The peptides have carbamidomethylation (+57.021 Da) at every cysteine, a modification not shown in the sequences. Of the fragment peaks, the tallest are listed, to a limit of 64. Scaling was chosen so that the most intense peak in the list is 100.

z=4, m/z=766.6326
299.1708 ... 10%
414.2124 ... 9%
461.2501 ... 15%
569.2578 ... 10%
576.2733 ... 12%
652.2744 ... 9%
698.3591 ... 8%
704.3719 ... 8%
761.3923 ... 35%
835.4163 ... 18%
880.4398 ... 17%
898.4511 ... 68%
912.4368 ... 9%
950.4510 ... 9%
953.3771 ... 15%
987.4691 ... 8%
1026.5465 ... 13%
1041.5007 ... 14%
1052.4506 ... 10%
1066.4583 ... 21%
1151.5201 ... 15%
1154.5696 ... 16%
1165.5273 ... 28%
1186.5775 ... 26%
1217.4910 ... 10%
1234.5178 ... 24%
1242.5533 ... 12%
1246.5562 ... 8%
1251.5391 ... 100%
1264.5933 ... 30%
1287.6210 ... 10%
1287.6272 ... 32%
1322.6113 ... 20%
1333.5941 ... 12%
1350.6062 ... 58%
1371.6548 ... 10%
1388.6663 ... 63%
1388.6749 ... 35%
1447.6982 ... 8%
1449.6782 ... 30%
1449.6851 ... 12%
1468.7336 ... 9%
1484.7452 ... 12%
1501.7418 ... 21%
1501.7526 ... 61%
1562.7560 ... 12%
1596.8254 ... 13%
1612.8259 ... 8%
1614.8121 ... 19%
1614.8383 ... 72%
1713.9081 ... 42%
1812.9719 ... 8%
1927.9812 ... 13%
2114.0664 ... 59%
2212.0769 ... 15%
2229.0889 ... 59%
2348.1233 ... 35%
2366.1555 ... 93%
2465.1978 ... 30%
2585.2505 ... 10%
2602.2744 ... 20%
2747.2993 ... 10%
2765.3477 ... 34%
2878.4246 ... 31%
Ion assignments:
461.25	y(3) +WQK
576.27	y(4) +D
704.37	y(5) +K
761.39	y(6) +G
898.45	y(7) +H
1026.55	y(8) +K
1186.58	y(9) +C
1287.63	y(10) +T
1388.67	y(11) +T
1501.75	y(12) +L
1614.84	y(13) +L
1713.91	y(14) +V
1812.97	y(15) +V
2114.07	y(18) +GED
2229.09	y(19) +N[Deamidated]
2366.16	y(20) +H
2465.20	y(21) +V
2602.27	y(22) +H
2765.35	y(23) +Y
2878.42	y(24) +L
299.17	b(3) +NAL
698.36	b(6) +YHV
835.42	b(7) +H
950.45	b(8) +N[Deamidated]
1251.54	b(11) +GED
1350.61	b(12) +V
1449.68	b(13) +V
1562.76	b(14) +L
880.44	y(7)-H2O
1371.65	y(11)-NH3
1596.83	y(13)-H2O
2212.08	y(19)-NH3
2348.12	y(20)-H2O
1234.52	b(11)-NH3
2585.25	b(23)-H2O
1322.61	a(12)
414.21	LYH internal
Matches:
1. NALYHVHN[Deamidated]GEDVVLLTTCKHGKDWQK, 98%
Chemical formula: C135H207N39O41S | Calculated monoisotopic mass: 3062.5032 Da | Error: -0.6 ppm | Intensity explained: 73% | Cleavages seen: 20 of 25 | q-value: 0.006 | Source protein: Exostosin-1 (EXT1, Q16394) | Species: Homo sapiens | Neutral mass: 3062.501 Da | Residues the ladder does not order: N1-A2, G9-D11, W24-K26

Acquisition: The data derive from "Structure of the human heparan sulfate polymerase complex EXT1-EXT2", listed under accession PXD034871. Organism of origin: Homo sapiens. Sample conditions: strain: FreeStyle 293-F; material: purified recombinant protein complex (EXT1-EXT2); genotype: co-expression of N-terminally truncated EXT1 and EXT2 (His-tagged, secreted); extract: in-gel trypsin digest. Enzyme used for proteolysis: trypsin. Instrument of acquisition: Q Exactive.